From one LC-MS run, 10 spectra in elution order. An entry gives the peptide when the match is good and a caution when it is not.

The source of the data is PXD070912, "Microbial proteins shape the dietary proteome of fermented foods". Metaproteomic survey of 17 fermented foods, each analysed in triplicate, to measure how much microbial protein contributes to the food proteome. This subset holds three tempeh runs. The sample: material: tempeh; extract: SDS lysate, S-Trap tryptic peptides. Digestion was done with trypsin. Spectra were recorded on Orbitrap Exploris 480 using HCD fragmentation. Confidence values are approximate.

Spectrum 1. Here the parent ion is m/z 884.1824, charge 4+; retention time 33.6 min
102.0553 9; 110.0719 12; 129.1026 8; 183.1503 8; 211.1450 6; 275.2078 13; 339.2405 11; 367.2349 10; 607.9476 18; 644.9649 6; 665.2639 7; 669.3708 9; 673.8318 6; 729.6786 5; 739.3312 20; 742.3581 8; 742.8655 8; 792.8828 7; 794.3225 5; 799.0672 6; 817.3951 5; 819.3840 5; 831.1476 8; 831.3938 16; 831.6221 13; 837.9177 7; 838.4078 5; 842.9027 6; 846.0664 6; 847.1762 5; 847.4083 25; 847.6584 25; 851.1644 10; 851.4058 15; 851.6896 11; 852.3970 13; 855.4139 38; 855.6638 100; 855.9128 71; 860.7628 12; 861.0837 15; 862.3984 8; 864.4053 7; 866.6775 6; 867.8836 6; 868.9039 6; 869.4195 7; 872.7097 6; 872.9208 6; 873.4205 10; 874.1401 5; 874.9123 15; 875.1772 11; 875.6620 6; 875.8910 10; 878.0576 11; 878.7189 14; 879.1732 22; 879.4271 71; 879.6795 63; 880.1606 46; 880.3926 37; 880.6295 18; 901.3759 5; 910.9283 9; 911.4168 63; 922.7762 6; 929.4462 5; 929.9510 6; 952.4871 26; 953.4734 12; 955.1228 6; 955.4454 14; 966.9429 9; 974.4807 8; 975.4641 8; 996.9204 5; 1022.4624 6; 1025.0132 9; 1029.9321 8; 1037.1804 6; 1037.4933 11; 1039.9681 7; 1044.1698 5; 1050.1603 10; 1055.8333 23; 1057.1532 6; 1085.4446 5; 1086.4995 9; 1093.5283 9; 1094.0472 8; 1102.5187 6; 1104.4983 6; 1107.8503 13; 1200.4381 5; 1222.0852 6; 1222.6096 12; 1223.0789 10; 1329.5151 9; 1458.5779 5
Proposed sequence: LPGVGGGN[+0.9840]NNKEHAHTTTAPTTATNHPADQHEKK at M+2
Estimated probability: 30%
Other contenders: LPGVGGGNN[+0.9840]NKEHAHTTTAPTTATNHPADQHEKK at M+2 30%; LPGVGGGNNN[+0.9840]KEHAHTTTAPTTATNHPADQHEKK at M+2 30%
What each peak is (best match):
102.0553 immonium E
110.0719 immonium H
129.1026 y1-H2O
183.1503 a2
211.1450 b2
275.2078 y2
339.2405 a4
367.2349 b4
669.3708 y5
673.8318 b14^2+
742.3581 b15^2+
742.8655 b15^2+ isotope
792.8828 b16^2+
831.1476 y32^4+
831.3938 y32^4+ isotope
837.9177 y15^2+
838.4078 y7-NH3
855.4139 y33^4+
855.6638 y33^4+ isotope
855.9128 y33^4+ 2nd isotope
873.4205 y16^2+
879.1732 parent-H2O^4+
879.4271 parent-NH3^4+
879.6795 parent-NH3^4+ isotope
929.4462 b19^2+
929.9510 b19^2+ isotope
952.4871 y8
955.1228 b29^3+
974.4807 y18^2+
1025.0132 y19^2+
1055.8333 y30^3+
1086.4995 b32^3+
1093.5283 y20^2+
1107.8503 y32^3+
1222.0852 b25^2+

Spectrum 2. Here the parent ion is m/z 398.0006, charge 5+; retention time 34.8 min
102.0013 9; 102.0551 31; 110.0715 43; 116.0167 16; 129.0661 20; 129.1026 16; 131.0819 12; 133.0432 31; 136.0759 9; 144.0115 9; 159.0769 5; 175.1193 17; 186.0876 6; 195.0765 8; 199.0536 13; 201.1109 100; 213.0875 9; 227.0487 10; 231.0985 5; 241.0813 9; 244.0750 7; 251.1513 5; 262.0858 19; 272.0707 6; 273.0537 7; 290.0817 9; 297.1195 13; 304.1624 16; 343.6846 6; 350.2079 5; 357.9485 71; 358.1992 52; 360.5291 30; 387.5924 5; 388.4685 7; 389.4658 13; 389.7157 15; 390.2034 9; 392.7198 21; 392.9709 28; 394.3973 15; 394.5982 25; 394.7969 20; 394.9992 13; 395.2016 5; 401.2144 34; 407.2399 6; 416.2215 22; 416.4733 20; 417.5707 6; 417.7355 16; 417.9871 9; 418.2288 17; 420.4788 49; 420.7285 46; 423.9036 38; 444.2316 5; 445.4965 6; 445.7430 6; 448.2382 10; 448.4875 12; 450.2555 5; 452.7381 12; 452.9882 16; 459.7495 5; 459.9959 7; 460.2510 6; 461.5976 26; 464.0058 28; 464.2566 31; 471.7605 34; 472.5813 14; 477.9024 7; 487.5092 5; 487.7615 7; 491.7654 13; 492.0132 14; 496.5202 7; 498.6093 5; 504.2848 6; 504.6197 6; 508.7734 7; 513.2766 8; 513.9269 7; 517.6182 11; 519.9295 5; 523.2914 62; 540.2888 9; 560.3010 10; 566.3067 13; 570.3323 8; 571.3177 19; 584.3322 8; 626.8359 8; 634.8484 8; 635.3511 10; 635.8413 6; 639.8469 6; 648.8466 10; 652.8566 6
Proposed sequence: C[+57.0215]EEGQIPRPRPQHPER
Estimated probability: 99%
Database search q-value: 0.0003
What each peak is:
102.0551 immonium E
110.0715 immonium H
133.0432 a1
175.1193 y1
201.1109 y3^2+
262.0858 a2
272.0707 b2-H2O
290.0817 b2
304.1624 y2
394.3973 parent-H2O^5+
394.5982 parent-NH3^5+
394.7969 parent-NH3^5+ isotope
394.9992 parent-NH3^5+ 2nd isotope
395.2016 parent-NH3^5+ 3rd isotope
401.2144 y3
423.9036 y10^3+
460.2510 y7^2+
461.5976 y11^3+
504.2848 y12^3+
504.6197 y12^3+ isotope
508.7734 y8^2+
523.2914 y13^3+
566.3067 y14^3+
626.8359 y10-NH3^2+
635.3511 y10^2+

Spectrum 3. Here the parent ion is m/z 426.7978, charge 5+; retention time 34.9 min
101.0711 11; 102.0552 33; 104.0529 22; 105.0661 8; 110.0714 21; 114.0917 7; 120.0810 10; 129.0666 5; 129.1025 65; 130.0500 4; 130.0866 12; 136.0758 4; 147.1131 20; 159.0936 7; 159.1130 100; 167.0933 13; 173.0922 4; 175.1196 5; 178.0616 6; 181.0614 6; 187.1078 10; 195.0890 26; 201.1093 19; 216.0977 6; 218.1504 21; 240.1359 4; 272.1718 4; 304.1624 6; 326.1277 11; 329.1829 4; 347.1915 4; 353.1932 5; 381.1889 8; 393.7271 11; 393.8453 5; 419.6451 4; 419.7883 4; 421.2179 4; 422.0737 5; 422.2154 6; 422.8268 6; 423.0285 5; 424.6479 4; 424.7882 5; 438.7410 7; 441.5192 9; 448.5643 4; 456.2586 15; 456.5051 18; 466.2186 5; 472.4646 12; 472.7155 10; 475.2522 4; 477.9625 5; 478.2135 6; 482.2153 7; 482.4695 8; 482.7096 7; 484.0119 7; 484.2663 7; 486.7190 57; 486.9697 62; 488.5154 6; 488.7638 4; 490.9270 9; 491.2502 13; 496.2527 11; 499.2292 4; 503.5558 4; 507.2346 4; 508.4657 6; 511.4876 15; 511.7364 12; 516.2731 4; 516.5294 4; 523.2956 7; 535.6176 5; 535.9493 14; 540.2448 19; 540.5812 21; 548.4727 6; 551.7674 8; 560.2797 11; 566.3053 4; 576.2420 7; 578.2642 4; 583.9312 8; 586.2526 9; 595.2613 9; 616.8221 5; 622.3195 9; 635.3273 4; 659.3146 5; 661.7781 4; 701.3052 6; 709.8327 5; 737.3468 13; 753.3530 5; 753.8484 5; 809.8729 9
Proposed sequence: SVGHM[+15.9949]PSTKEEGHDFQEAK
Estimated probability: 60%
Other contenders: SVGHMP[+15.9949]STKEEGHDFQEAK 40%
The doubt is over which residue is modified.
What each peak is (best match):
101.0711 immonium Q
102.0552 immonium E
104.0529 immonium M
110.0714 immonium H
120.0810 immonium F
129.1025 y1-H2O
130.0866 y1-NH3
147.1131 y1
159.1130 a2
187.1078 b2
218.1504 y2
329.1829 y3-H2O
347.1915 y3
353.1932 a4
381.1889 b4
466.2186 y8^2+
475.2522 y4
503.5558 b14^3+
583.9312 y15^3+
586.2526 y10-H2O^2+
595.2613 y10^2+
622.3195 y5
659.3146 y11^2+
709.8327 y12^2+
737.3468 y6
753.3530 y13^2+
753.8484 y13^2+ isotope

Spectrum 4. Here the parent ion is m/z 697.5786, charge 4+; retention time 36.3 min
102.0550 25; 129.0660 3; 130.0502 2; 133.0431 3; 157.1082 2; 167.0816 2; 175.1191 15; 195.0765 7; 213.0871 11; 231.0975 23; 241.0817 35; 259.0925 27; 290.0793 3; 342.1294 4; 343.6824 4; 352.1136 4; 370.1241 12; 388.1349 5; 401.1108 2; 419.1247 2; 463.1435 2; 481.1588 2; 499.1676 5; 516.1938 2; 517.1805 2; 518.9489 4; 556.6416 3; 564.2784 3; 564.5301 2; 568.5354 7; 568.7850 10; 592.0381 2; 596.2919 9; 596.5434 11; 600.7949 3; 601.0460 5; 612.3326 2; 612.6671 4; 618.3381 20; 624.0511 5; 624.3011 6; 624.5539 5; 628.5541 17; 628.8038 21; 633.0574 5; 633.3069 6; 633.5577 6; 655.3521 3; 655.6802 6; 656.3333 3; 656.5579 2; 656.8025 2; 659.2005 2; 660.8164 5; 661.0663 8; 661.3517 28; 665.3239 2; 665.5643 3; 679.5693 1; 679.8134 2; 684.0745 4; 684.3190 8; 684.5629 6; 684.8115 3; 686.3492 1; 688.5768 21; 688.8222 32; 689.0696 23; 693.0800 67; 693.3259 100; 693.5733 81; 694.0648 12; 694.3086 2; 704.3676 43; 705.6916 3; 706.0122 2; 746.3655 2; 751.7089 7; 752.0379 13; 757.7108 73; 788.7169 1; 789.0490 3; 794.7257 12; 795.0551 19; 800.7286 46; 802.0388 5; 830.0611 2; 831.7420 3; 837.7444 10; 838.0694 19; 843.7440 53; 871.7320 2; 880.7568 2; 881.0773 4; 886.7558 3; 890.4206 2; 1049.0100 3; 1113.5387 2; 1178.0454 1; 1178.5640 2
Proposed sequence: EEEEC[+57.0215]EEGQIPRPRPQHPERER
Estimated probability: 99%
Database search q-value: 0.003
What each peak is:
102.0550 a1
133.0431 immonium C(cam)
157.1082 y1-H2O
175.1191 y1
231.0975 a2
241.0817 b2-H2O
259.0925 b2
290.0793 internal EC[+57.0215]
343.6824 y5^2+
370.1241 b3-H2O
388.1349 b3
401.1108 internal EEC[+57.0215]-H2O
419.1247 internal EEC[+57.0215]
499.1676 b4-H2O
517.1805 b4
518.9489 y12^3+
556.6416 y13^3+
600.7949 y19^4+
601.0460 y19^4+ isotope
618.3381 y15^3+
633.0574 y20^4+
633.3069 y20^4+ isotope
633.5577 y20^4+ 2nd isotope
659.2005 b5-H2O
661.3517 y16^3+
686.3492 y5
693.0800 parent-H2O^4+
693.3259 parent-NH3^4+
693.5733 parent-NH3^4+ isotope
704.3676 y17^3+
757.7108 y18^3+
800.7286 y19^3+
843.7440 y20^3+
871.7320 b21^3+
886.7558 y21^3+

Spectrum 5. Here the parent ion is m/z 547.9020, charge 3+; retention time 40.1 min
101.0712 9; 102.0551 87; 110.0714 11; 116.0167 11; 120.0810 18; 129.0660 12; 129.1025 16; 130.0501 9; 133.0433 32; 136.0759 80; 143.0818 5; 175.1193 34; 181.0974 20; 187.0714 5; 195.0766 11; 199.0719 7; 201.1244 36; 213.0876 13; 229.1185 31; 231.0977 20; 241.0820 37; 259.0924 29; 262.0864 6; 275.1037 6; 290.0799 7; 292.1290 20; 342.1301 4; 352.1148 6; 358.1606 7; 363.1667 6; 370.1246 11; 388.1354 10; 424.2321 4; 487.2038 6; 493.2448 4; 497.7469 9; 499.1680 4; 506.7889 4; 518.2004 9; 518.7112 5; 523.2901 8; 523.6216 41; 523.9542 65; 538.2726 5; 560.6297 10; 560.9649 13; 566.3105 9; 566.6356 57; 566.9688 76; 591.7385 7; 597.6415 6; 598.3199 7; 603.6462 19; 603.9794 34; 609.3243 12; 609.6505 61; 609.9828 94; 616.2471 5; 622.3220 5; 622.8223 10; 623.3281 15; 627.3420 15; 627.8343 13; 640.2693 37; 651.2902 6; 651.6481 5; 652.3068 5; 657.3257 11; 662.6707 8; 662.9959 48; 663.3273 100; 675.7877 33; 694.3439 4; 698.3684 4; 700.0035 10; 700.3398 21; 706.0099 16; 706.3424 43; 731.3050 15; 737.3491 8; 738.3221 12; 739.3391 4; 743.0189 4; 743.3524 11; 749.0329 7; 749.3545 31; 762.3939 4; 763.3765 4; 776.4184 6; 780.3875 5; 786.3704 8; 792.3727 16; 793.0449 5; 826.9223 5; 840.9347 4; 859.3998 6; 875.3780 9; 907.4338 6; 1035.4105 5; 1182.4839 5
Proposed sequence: YQAPFC[+57.0215]HSTQC[+57.0215]SR
Estimated probability: 98%
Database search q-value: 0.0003
What each peak is:
101.0712 immonium Q
110.0714 immonium H
120.0810 immonium F
133.0433 immonium C(cam)
136.0759 immonium Y
175.1193 y1
275.1037 b2-NH3
292.1290 b2
363.1667 b3
487.2038 b8-H2O^2+
591.7385 y9^2+
640.2693 y10^2+
651.2902 y5
675.7877 y11^2+
731.3050 y12-NH3^2+
738.3221 y6
875.3780 y7
1035.4105 y8
1182.4839 y9

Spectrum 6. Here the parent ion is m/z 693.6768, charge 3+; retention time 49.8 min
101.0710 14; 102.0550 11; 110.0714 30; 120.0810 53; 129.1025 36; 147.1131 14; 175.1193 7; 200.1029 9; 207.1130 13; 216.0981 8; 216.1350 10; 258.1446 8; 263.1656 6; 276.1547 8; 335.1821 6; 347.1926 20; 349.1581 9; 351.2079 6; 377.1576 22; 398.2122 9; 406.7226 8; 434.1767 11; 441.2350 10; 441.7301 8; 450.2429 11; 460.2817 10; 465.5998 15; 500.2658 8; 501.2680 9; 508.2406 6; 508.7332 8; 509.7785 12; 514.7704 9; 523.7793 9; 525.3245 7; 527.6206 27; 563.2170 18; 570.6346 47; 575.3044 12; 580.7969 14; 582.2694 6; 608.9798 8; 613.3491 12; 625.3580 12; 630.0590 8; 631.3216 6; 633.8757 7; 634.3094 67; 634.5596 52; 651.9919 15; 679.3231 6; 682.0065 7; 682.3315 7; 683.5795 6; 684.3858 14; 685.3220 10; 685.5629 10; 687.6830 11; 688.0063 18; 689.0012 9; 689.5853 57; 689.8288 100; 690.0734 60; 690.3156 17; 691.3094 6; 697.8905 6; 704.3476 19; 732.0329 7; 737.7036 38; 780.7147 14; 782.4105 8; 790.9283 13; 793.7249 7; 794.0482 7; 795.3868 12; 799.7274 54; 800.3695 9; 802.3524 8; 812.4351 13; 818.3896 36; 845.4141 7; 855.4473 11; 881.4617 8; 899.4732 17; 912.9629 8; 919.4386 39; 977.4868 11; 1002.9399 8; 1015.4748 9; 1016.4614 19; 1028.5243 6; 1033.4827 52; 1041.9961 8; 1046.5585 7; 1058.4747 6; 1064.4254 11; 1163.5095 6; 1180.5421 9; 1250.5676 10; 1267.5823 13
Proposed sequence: SKHFLAQSFNTNEDIAEK
Estimated probability: 99%
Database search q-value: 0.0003
What each peak is:
101.0710 immonium Q
102.0550 immonium E
110.0714 immonium H
120.0810 immonium F
129.1025 y1-H2O
147.1131 y1
216.1350 b2
258.1446 y2-H2O
276.1547 y2
335.1821 b3-H2O
347.1926 y3
398.2122 b7-NH3^2+
406.7226 b7^2+
441.2350 b8-H2O^2+
441.7301 b8-NH3^2+
450.2429 b8^2+
460.2817 y4
500.2658 b4
508.2406 y9-H2O^2+
508.7332 y9-NH3^2+
514.7704 b9-H2O^2+
523.7793 b9^2+
575.3044 y5
580.7969 b10^2+
582.2694 y10-NH3^2+
613.3491 b5
631.3216 b11^2+
684.3858 b6
687.6830 parent-H2O^3+
688.0063 parent-NH3^3+
704.3476 y6
800.3695 y7-H2O
812.4351 b7
818.3896 y7
881.4617 b8-H2O
899.4732 b8
919.4386 y8
1015.4748 y9-H2O
1016.4614 y9-NH3
1028.5243 b9-H2O
1033.4827 y9
1046.5585 b9
1163.5095 y10-NH3
1180.5421 y10
1250.5676 y11-NH3
1267.5823 y11

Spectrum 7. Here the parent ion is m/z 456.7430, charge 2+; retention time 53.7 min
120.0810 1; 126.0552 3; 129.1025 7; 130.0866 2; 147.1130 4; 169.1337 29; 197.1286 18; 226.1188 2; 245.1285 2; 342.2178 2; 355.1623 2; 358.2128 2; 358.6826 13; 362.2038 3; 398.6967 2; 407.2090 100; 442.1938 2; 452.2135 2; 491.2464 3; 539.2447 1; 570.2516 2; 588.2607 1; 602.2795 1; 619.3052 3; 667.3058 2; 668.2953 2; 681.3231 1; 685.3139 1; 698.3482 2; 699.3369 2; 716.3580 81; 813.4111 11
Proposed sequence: VPPQESQK
Estimated probability: 99%
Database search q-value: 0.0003
What each peak is:
129.1025 y1-H2O
130.0866 y1-NH3
147.1130 y1
169.1337 a2
197.1286 b2
226.1188 internal PQ
355.1623 internal PQE
358.6826 y6^2+
362.2038 y3
398.6967 y7-NH3^2+
407.2090 y7^2+
442.1938 internal PQES
452.2135 internal PPQE
491.2464 y4
539.2447 internal PPQES
570.2516 internal PQESQ
602.2795 y5-NH3
619.3052 y5
667.3058 internal PPQESQ
698.3482 y6-H2O
699.3369 y6-NH3
716.3580 y6
813.4111 y7

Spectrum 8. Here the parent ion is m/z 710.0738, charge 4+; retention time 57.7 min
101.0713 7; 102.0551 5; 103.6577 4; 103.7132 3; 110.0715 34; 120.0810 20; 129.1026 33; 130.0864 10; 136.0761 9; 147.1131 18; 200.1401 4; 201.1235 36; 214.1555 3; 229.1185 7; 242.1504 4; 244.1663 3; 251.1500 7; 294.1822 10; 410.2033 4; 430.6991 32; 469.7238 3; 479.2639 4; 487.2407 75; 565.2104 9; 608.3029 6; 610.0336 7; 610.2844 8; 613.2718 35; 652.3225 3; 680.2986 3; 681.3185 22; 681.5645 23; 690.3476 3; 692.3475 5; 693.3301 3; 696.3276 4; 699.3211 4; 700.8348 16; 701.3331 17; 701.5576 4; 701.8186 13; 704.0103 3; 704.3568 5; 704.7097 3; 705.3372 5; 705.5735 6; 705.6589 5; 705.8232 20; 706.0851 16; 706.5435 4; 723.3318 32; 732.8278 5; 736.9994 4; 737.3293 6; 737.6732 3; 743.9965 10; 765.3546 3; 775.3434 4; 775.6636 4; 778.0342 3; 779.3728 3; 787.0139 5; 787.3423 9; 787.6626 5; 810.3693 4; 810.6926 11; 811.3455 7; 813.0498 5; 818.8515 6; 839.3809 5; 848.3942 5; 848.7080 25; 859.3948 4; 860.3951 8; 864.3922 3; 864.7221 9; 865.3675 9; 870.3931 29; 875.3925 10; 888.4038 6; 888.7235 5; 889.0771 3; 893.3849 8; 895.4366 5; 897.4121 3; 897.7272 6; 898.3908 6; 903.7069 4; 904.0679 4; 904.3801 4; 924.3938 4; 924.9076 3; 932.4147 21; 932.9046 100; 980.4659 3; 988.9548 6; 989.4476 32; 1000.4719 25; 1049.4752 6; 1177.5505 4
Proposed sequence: DIGDINRTN[+0.9840]ERDEGYDLHDEANFK
Estimated probability: 70%
Other contenders: DIGDIN[+0.9840]RTNERDEGYDLHDEANFK 25%
The doubt is over which residue is modified.
What each peak is (best match):
102.0551 immonium E
110.0715 immonium H
120.0810 immonium F
129.1026 y1-H2O
130.0864 y1-NH3
136.0761 immonium Y
147.1131 y1
201.1235 a2
229.1185 b2
251.1500 internal LH
294.1822 y2
430.6991 y7^2+
479.2639 y4
487.2407 y8^2+
608.3029 y5
610.2844 b6-H2O
613.2718 y15^3+
681.3185 y23^4+
681.5645 y23^4+ isotope
700.8348 b12^2+
701.3331 b12^2+ isotope
705.5735 parent-H2O^4+
705.6589 b18^3+
705.8232 parent-NH3^4+
723.3318 y6
737.3293 y18^3+
743.9965 b19^3+
765.3546 b13^2+
775.3434 y19^3+
787.0139 b20^3+
787.3423 b20^3+ isotope
810.6926 b21^3+
813.0498 y20^3+
848.7080 b22^3+
860.3951 y7
870.3931 y22^3+
875.3925 b15^2+
897.7272 b23^3+
924.3938 b16-NH3^2+
932.9046 b16^2+
989.4476 b17^2+
1000.4719 b9
1049.4752 b18-NH3^2+

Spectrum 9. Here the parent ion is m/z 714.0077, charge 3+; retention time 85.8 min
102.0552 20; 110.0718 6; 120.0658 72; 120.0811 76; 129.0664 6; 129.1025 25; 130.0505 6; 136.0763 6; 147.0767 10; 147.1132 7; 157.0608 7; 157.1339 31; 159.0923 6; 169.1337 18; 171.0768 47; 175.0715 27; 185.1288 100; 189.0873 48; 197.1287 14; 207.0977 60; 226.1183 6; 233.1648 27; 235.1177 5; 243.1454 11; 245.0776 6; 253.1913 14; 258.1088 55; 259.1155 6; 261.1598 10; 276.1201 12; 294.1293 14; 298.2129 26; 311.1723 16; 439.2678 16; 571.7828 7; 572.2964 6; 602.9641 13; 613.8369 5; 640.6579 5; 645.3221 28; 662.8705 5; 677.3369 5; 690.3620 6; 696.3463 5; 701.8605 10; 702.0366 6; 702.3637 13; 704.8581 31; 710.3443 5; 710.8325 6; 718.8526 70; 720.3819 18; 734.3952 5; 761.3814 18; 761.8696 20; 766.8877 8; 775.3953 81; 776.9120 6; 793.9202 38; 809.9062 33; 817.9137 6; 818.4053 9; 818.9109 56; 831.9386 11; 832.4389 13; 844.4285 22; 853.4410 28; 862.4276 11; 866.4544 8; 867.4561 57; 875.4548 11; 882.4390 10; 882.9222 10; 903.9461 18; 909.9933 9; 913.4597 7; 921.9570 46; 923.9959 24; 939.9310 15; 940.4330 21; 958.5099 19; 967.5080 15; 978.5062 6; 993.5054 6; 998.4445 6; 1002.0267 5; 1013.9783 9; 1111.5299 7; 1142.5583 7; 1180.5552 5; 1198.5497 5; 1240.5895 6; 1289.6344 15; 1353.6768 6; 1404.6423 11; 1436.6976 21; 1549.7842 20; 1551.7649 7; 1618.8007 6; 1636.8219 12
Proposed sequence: unidentified

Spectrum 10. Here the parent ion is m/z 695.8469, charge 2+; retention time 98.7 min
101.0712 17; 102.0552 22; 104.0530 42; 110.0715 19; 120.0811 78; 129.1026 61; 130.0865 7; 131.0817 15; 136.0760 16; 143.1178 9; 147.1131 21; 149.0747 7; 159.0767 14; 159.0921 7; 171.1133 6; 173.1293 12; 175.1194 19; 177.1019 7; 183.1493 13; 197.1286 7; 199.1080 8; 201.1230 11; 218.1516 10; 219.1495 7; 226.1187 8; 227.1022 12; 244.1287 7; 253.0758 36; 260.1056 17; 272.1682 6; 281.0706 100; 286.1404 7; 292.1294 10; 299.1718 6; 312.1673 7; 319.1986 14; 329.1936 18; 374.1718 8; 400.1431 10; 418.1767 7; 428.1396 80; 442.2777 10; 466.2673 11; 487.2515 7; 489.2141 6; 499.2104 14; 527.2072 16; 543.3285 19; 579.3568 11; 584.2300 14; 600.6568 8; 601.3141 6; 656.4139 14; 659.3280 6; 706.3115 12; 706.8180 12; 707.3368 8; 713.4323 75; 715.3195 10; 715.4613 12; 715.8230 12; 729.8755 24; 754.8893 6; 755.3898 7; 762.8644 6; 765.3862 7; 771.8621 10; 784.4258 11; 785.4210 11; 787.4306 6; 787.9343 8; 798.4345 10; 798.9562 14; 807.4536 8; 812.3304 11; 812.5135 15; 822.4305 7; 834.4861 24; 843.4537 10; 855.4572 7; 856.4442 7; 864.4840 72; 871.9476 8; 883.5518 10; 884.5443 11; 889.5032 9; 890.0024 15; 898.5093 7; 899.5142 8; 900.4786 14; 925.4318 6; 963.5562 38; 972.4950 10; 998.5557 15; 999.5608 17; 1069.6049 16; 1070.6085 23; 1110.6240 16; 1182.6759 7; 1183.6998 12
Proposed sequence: C[+39.9949]HFVGIDIFTAK
Estimated probability: 75%
What each peak is:
110.0715 immonium H
120.0811 immonium F
129.1026 y1-H2O
130.0865 y1-NH3
147.1131 y1
201.1230 y2-NH3
218.1516 y2
253.0758 a2
281.0706 b2
286.1404 internal GID
319.1986 y3
400.1431 a3
428.1396 b3
466.2673 y4
499.2104 a4
527.2072 b4
579.3568 y5
584.2300 b5
807.4536 y7
864.4840 y8
925.4318 b8
963.5562 y9
1110.6240 y10